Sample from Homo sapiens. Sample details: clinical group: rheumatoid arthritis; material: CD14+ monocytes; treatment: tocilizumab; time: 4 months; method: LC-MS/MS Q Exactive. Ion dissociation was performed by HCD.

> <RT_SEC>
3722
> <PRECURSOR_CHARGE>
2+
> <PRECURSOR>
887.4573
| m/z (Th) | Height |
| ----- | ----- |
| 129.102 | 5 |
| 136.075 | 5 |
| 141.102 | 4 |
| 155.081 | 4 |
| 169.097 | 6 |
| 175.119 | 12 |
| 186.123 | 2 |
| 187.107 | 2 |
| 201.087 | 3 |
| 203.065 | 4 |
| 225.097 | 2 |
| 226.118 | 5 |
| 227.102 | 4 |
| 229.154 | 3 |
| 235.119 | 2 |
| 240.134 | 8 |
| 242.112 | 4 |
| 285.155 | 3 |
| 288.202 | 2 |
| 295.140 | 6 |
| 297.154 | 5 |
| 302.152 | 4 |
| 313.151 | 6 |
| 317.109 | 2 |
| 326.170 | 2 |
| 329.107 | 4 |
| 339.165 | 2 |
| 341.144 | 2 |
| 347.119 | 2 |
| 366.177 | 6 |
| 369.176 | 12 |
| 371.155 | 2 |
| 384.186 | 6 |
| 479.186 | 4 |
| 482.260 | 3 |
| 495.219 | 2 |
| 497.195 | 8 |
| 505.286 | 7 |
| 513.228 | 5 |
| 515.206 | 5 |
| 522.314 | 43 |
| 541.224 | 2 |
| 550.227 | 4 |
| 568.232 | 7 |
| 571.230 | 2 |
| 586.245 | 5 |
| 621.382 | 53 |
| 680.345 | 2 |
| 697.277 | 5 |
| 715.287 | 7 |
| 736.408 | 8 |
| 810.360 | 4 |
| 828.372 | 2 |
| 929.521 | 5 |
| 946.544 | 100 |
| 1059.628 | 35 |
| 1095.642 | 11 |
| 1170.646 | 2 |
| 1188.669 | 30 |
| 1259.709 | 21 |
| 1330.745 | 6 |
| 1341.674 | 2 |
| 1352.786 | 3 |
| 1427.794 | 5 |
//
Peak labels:
ion	m/z
y8	946.544
y5	621.382
y4	522.314
y9	1059.628
y10	1188.669
y11	1259.709
PAAE internal	369.176
y1	175.119
b6-H2O	497.195
PAA internal	240.134
y6	736.408
b8	715.287
b7-H2O	568.232
y4-NH3	505.286
y12	1330.745
SGPA internal	313.151
PA internal	169.097
b8-H2O	697.277
GPA internal	226.118
y13	1427.794
GPAA internal	297.154
b7	586.245
y8-NH3	929.521
b6	515.206
b9-H2O	810.360
GP internal	155.081
b2	203.065
b4-H2O	329.107
PA-CO internal	141.102
SGP internal	242.112
AE internal	201.087
PAAEL internal	482.260
y2	288.202
b9	828.372
b4	347.119
PH internal	235.119
PLD internal	326.170
Top candidate: SDSGPAAELPLDVPHIR (confidence 99%)
Modified residues: none
Chemical formula: C77H124N22O26
Theoretical neutral mass: 1772.9057 Da
Precursor mass error: -3.2 ppm
Matched intensity: 83%
Backbone bonds with an ion: 12 of 16
Source protein: Trem-like transcript 1 protein (TREML1, Q86YW5)
Precursor neutral mass: 1772.900 Da